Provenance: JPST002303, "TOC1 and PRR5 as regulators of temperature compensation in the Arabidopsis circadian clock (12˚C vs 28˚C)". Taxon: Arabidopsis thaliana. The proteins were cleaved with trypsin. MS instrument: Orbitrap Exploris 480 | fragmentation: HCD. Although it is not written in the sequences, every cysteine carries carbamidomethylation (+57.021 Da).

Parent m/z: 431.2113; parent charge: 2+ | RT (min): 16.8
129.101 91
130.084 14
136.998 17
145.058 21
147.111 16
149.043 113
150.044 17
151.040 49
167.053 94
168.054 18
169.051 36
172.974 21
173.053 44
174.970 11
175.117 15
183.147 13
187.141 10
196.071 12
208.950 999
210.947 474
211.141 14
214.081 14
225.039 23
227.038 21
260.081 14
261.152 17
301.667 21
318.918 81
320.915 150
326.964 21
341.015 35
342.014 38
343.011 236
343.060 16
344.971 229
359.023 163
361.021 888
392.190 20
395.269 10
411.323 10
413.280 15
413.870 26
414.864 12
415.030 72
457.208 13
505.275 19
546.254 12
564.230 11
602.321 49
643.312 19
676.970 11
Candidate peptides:
- DGSPLMNK: highly likely, 90%
Chemical formula: C35H60N10O13S
Calculated mass: 860.4062 Da
Error: +2.1 ppm
Intensity explained: 7%
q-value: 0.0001
Order not shown by the fragments: D1-G2
Interpreted peaks: 129.10 = y1-H2O, 130.08 = y1-NH3, 145.06 = a2, 147.11 = y1, 173.05 = b2, 260.08 = b3, 261.15 = y2, 301.67 = y5^2, 392.19 = y3, 505.28 = y4, 602.32 = y5